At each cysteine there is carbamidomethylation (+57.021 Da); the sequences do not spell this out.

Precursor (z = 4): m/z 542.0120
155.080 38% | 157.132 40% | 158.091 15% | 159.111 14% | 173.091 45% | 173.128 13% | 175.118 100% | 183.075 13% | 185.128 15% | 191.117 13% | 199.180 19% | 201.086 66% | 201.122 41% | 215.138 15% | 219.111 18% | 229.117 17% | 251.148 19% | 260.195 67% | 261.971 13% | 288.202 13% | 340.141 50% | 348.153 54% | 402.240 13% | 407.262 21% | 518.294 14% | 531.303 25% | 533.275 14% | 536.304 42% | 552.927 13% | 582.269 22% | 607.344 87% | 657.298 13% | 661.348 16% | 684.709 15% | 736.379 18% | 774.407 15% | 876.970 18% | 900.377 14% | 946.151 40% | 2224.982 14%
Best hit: AMHLEDEGKFAEAEAEFIK
How sure: 90%
Molecular formula: C96H145N23O32S; Monoisotopic mass: 2164.0147 Da; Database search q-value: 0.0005; Protein: Intraflagellar transport protein 172 homolog (TRIADDRAFT_24195, B3RUM2); Measured neutral mass: 2164.019 Da; Residues whose order the peaks leave open: A1-H3, L4-E5, D6-A13, I18-K19
Fragment assignments:
| m/z | ion |
|---|---|
| 260.195 | y2 |
| 407.262 | y3 |
| 536.304 | y4 |
| 607.344 | y5 |
| 736.379 | y6 |
| 340.141 | b3 |
| 582.269 | b5 |
| 518.294 | y4-H2O |
| 348.153 | int. FAE |

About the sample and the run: Taxon: Trichoplax sp. H2. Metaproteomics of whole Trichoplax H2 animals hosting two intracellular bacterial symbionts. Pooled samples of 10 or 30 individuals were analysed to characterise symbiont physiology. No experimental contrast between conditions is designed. Sample conditions: material: whole animals. Peptides were generated by digestion with trypsin. Instrument = Q Exactive; fragmentation = HCD.